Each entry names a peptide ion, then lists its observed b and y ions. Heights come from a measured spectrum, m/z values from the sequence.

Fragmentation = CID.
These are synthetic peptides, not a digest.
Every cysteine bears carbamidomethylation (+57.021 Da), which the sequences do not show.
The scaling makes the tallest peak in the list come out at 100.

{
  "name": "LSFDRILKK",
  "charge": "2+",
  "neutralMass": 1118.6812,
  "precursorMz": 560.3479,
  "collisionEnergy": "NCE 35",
  "msms": [[201.123, 7, "b2"], [251.192, 1, "y4 2+"], [275.208, 9, "y2"], [310.164, 1, "b5 2+"], [329.242, 3, "y5 2+"], [348.192, 1, "b3"], [366.706, 2, "b6 2+"], [388.292, 4, "y3"], [423.248, 4, "b7 2+"], [460.290, 15, "y7 2+"], [463.219, 12, "b4"], [487.295, 10, "b8 2+"], [501.376, 8, "y4"], [503.806, 40, "y8 2+"], [619.320, 8, "b5"], [657.477, 23, "y5"], [732.404, 15, "b6"], [772.504, 4, "y6"], [845.488, 70, "b7"], [919.572, 7, "y7"], [973.583, 100, "b8"], [1006.604, 3, "y8"]]
}

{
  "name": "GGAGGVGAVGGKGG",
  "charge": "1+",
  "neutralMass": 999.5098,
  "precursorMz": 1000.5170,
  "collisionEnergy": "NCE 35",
  "msms": [[300.130, 2, "b5"], [318.177, 1, "y4"], [375.199, 16, "y5"], [399.199, 6, "b6"], [456.220, 4, "b7"], [474.267, 35, "y6"], [527.257, 21, "b8"], [545.304, 14, "y7"], [602.326, 63, "y8"], [626.326, 40, "b9"], [683.347, 26, "b10"], [701.394, 13, "y9"], [740.369, 20, "b11"], [758.416, 23, "y10"], [815.437, 44, "y11"], [868.464, 100, "b12"], [886.474, 24, "y12"], [925.485, 79, "b13"], [943.496, 4, "y13"]]
}

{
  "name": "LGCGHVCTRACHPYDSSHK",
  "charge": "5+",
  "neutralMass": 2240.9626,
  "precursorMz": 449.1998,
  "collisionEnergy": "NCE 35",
  "msms": [[142.589, 1, "y2 2+"], [147.113, 10, "y1"], [153.417, 1, "y4 3+"], [171.113, 27, "b2"], [186.106, 1, "y3 2+"], [229.622, 8, "y4 2+"], [246.114, 5, "y6 3+"], [263.116, 12, "b5 2+"], [278.464, 2, "y7 3+"], [284.172, 4, "y2"], [287.135, 2, "y5 2+"], [312.650, 6, "b6 2+"], [324.151, 2, "y8 3+"], [331.143, 9, "b3"], [347.829, 1, "b9 3+"], [368.667, 3, "y6 2+"], [371.204, 12, "y3"], [371.508, 12, "b10 3+"], [377.494, 6, "y9 3+"], [388.165, 7, "b4"], [401.173, 4, "y10 3+"], [424.851, 10, "b11 3+"], [443.189, 13, "b8 2+"], [458.236, 15, "y4"], [485.723, 4, "y8 2+"], [486.890, 12, "y12 3+"], [502.889, 34, "b13 3+"], [521.240, 6, "b9 2+"], [525.224, 100, "b5"], [540.233, 29, "y13 3+"], [573.256, 100, "y14 3+"], [573.263, 100, "y5"], [595.585, 33, "b15 3+"], [618.942, 13, "y15 3+"], [624.292, 5, "b6"], [624.596, 5, "b16 3+"], [636.773, 56, "b11 2+"], [637.949, 69, "y16 3+"], [653.607, 10, "b17 3+"], [679.307, 1, "y11 2+"], [691.293, 2, "y17 3+"], [699.293, 2, "b18 3+"], [705.303, 31, "b12 2+"], [710.300, 1, "y18 3+"], [736.326, 12, "y6"], [784.323, 1, "b7"], [833.379, 5, "y7"], [835.361, 1, "b14 2+"], [859.380, 1, "y14 2+"], [885.371, 2, "b8"], [970.438, 1, "y8"], [1036.436, 1, "y17 2+"], [1112.509, 1, "b10"], [1272.539, 1, "b11"]]
}

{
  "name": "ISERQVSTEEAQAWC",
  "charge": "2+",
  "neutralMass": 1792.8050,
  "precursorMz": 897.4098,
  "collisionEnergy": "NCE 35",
  "msms": [[330.166, 1, "b3"], [365.128, 38, "y2"], [400.717, 3, "b7 2+"], [436.165, 28, "y3"], [451.241, 4, "b8 2+"], [486.267, 2, "b4"], [564.224, 16, "y4"], [614.326, 7, "b5"], [615.802, 1, "b11 2+"], [635.261, 21, "y5"], [679.831, 7, "b12 2+"], [713.394, 71, "b6"], [715.350, 55, "b13 2+"], [732.830, 15, "y12 2+"], [764.303, 39, "y6"], [797.352, 23, "y13 2+"], [800.426, 45, "b7"], [808.389, 100, "b14 2+"], [840.868, 21, "y14 2+"], [901.474, 2, "b8"], [994.393, 12, "y8"], [1030.516, 43, "b9"], [1081.426, 36, "y9"], [1159.559, 44, "b10"], [1180.494, 11, "y10"], [1230.596, 51, "b11"], [1308.552, 2, "y11"], [1358.655, 77, "b12"], [1429.692, 95, "b13"], [1593.696, 1, "y13"], [1615.771, 17, "b14"]]
}

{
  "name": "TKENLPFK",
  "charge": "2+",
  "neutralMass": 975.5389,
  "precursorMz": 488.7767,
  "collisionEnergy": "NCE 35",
  "msms": [[147.113, 2, "y1"], [230.150, 15, "b2"], [237.121, 1, "b4 2+"], [294.181, 4, "y2"], [342.190, 1, "b6 2+"], [359.193, 7, "b3"], [374.205, 1, "y6 2+"], [391.234, 29, "y3"], [415.724, 1, "b7 2+"], [438.253, 20, "y7 2+"], [473.235, 1, "b4"], [504.318, 5, "y4"], [586.320, 12, "b5"], [618.361, 17, "y5"], [683.372, 2, "b6"], [747.404, 100, "y6"], [830.441, 9, "b7"], [875.499, 1, "y7"]]
}

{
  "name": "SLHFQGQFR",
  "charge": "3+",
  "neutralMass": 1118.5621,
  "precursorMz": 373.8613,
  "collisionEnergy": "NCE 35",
  "msms": [[161.597, 2, "y2 2+"], [175.119, 8, "y1"], [201.123, 9, "b2"], [225.627, 7, "y3 2+"], [243.129, 2, "b4 2+"], [254.137, 24, "y4 2+"], [307.158, 34, "b5 2+"], [318.167, 14, "y5 2+"], [322.187, 100, "y2"], [335.669, 23, "b6 2+"], [338.182, 12, "b3"], [391.701, 18, "y6 2+"], [399.698, 19, "b7 2+"], [450.246, 33, "y3"], [460.230, 81, "y7 2+"], [473.233, 4, "b8 2+"], [485.251, 6, "b4"], [507.267, 82, "y4"], [516.772, 20, "y8 2+"], [613.309, 13, "b5"], [635.326, 1, "y5"], [670.331, 7, "b6"], [782.394, 1, "y6"], [798.389, 1, "b7"], [945.458, 1, "b8"]]
}

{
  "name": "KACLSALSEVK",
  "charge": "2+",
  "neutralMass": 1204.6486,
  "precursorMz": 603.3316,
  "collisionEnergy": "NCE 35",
  "msms": [[200.139, 5, "b2"], [246.181, 40, "y2"], [280.647, 1, "b5 2+"], [288.174, 3, "y5 2+"], [316.165, 2, "b6 2+"], [360.170, 5, "b3"], [367.208, 1, "y7 2+"], [375.224, 3, "y3"], [462.256, 21, "y4"], [473.254, 14, "b4"], [503.766, 8, "y9 2+"], [539.284, 7, "y10 2+"], [560.286, 8, "b5"], [575.340, 36, "y5"], [631.323, 9, "b6"], [646.377, 19, "y6"], [733.409, 47, "y7"], [744.407, 17, "b7"], [831.439, 11, "b8"], [846.493, 25, "y8"], [960.482, 100, "b9"], [1006.524, 45, "y9"], [1059.550, 46, "b10"], [1077.561, 96, "y10"]]
}

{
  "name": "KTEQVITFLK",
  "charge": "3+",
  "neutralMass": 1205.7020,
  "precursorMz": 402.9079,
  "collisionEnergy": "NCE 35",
  "msms": [[115.579, 1, "b2 2+"], [147.113, 7, "y1"], [204.136, 2, "y3 2+"], [230.150, 3, "b2"], [244.129, 7, "b4 2+"], [254.660, 11, "y4 2+"], [260.197, 8, "y2"], [293.663, 33, "b5 2+"], [311.202, 36, "y5 2+"], [350.205, 55, "b6 2+"], [359.193, 7, "b3"], [360.736, 9, "y6 2+"], [407.265, 1, "y3"], [474.263, 7, "b8 2+"], [487.251, 37, "b4"], [489.287, 4, "y8 2+"], [508.313, 100, "y4"], [586.320, 67, "b5"], [621.397, 50, "y5"], [699.404, 2, "b6"], [720.465, 3, "y6"], [947.520, 1, "b8"]]
}

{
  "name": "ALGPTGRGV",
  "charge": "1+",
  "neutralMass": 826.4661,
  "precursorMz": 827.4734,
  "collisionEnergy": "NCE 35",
  "msms": [[331.209, 4, "y3"], [388.230, 4, "y4"], [440.250, 5, "b5"], [489.278, 2, "y5"], [497.272, 7, "b6"], [586.331, 10, "y6"], [643.352, 26, "y7"], [653.373, 100, "b7"], [710.394, 31, "b8"], [756.436, 4, "y8"]]
}

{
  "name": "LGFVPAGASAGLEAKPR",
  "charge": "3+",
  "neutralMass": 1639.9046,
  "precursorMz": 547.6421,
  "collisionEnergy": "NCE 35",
  "msms": [[171.113, 4, "b2"], [175.119, 1, "y1"], [236.156, 1, "y4 2+"], [272.172, 3, "y2"], [318.181, 38, "b3"], [357.219, 1, "y6 2+"], [400.267, 1, "y3"], [417.250, 51, "b4"], [421.248, 1, "y8 2+"], [464.764, 1, "y9 2+"], [471.304, 2, "y4"], [500.283, 2, "y10 2+"], [514.302, 5, "b5"], [564.312, 6, "y12 2+"], [585.340, 2, "b6"], [600.346, 1, "y5"], [642.361, 2, "b7"], [662.373, 68, "y14 2+"], [685.377, 3, "b15 2+"], [713.398, 1, "b8"], [713.430, 1, "y6"], [733.904, 1, "b16 2+"], [735.907, 100, "y15 2+"], [764.418, 66, "y16 2+"], [770.452, 2, "y7"], [800.430, 1, "b9"], [841.489, 1, "y8"], [871.467, 1, "b10"], [928.489, 1, "b11"], [928.521, 1, "y9"], [999.558, 1, "y10"], [1041.573, 1, "b12"], [1056.580, 1, "y11"], [1127.617, 1, "y12"], [1170.615, 1, "b13"], [1241.652, 1, "b14"]]
}

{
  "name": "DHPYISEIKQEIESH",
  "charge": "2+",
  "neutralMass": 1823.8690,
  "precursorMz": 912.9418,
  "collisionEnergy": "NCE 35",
  "msms": [[253.093, 1, "b2"], [350.146, 6, "b3"], [372.151, 4, "y3"], [421.688, 1, "b7 2+"], [478.230, 1, "b8 2+"], [485.235, 4, "y4"], [492.261, 1, "y8 2+"], [513.209, 5, "b4"], [542.277, 1, "b9 2+"], [600.299, 2, "y10 2+"], [606.306, 1, "b10 2+"], [614.278, 3, "y5"], [626.293, 10, "b5"], [656.841, 3, "y11 2+"], [713.325, 4, "b6"], [727.370, 5, "b12 2+"], [738.372, 2, "y12 2+"], [742.337, 6, "y6"], [786.899, 100, "y13 2+"], [791.891, 3, "b13 2+"], [835.407, 6, "b14 2+"], [842.368, 7, "b7"], [855.428, 69, "y14 2+"], [870.432, 12, "y7"], [955.452, 11, "b8"], [983.516, 10, "y8"], [1083.547, 5, "b9"], [1112.558, 4, "y9"], [1199.590, 21, "y10"], [1211.605, 2, "b10"], [1312.674, 7, "y11"], [1340.648, 5, "b11"], [1453.732, 7, "b12"], [1475.738, 10, "y12"], [1572.790, 20, "y13"], [1582.775, 8, "b13"], [1669.807, 5, "b14"]]
}

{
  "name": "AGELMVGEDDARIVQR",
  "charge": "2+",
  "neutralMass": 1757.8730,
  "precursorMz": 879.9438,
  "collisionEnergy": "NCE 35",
  "msms": [[258.108, 1, "b3"], [303.178, 2, "y2"], [371.193, 4, "b4"], [402.246, 6, "y3"], [486.765, 9, "y8 2+"], [502.233, 11, "b5"], [515.330, 13, "y4"], [551.286, 2, "y9 2+"], [579.797, 9, "y10 2+"], [601.301, 12, "b6"], [622.782, 4, "b12 2+"], [629.331, 14, "y11 2+"], [658.323, 6, "b7"], [671.431, 3, "y5"], [679.324, 1, "b13 2+"], [694.851, 8, "y12 2+"], [742.468, 100, "y6"], [751.393, 71, "y13 2+"], [787.365, 9, "b8"], [792.888, 1, "b15 2+"], [815.914, 19, "y14 2+"], [844.425, 10, "y15 2+"], [857.495, 60, "y7"], [902.392, 7, "b9"], [972.522, 12, "y8"], [1017.419, 19, "b10"], [1088.456, 1, "b11"], [1101.565, 3, "y9"], [1158.586, 8, "y10"], [1244.558, 10, "b12"], [1257.655, 4, "y11"], [1357.642, 5, "b13"], [1388.695, 2, "y12"], [1456.710, 10, "b14"], [1501.779, 1, "y13"], [1584.769, 23, "b15"], [1630.822, 1, "y14"]]
}

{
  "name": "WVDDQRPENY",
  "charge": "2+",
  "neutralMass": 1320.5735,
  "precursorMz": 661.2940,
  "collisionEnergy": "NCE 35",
  "msms": [[182.081, 1, "y1"], [286.155, 23, "b2"], [296.124, 8, "y2"], [401.182, 5, "b3"], [425.167, 1, "y3"], [449.214, 1, "b7 2+"], [461.207, 1, "y7 2+"], [513.736, 1, "b8 2+"], [516.209, 18, "b4"], [518.720, 1, "y8 2+"], [522.219, 38, "y4"], [568.254, 1, "y9 2+"], [570.757, 92, "b9 2+"], [644.267, 22, "b5"], [678.321, 21, "y5"], [800.369, 33, "b6"], [806.379, 29, "y6"], [897.421, 1, "b7"], [921.406, 14, "y7"], [1026.464, 8, "b8"], [1036.433, 100, "y8"], [1135.501, 6, "y9"], [1140.507, 1, "b9"]]
}

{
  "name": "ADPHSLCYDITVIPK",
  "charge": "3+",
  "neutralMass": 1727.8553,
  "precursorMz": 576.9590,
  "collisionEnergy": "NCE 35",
  "msms": [[179.128, 1, "y3 2+"], [187.071, 5, "b2"], [211.095, 1, "b4 2+"], [228.663, 1, "y4 2+"], [244.166, 21, "y2"], [279.186, 5, "y5 2+"], [284.124, 1, "b3"], [311.153, 1, "b6 2+"], [335.729, 5, "y6 2+"], [357.250, 11, "y3"], [391.169, 16, "b7 2+"], [393.242, 2, "y7 2+"], [421.183, 2, "b4"], [456.318, 19, "y4"], [472.700, 15, "b8 2+"], [474.774, 14, "y8 2+"], [508.215, 1, "b5"], [530.214, 46, "b9 2+"], [554.789, 11, "y9 2+"], [557.366, 76, "y5"], [586.756, 11, "b10 2+"], [611.331, 1, "y10 2+"], [621.299, 7, "b6"], [637.280, 11, "b11 2+"], [654.847, 2, "y11 2+"], [670.450, 36, "y6"], [686.814, 11, "b12 2+"], [723.376, 2, "y12 2+"], [743.356, 22, "b13 2+"], [771.903, 100, "y13 2+"], [781.330, 13, "b7"], [785.477, 35, "y7"], [791.882, 2, "b14 2+"], [829.416, 2, "y14 2+"], [944.393, 5, "b8"], [948.540, 16, "y8"], [1059.420, 13, "b9"], [1108.571, 1, "y9"], [1172.504, 2, "b10"], [1221.655, 1, "y10"], [1273.552, 1, "b11"], [1308.687, 1, "y11"], [1372.620, 1, "b12"], [1485.704, 1, "b13"]]
}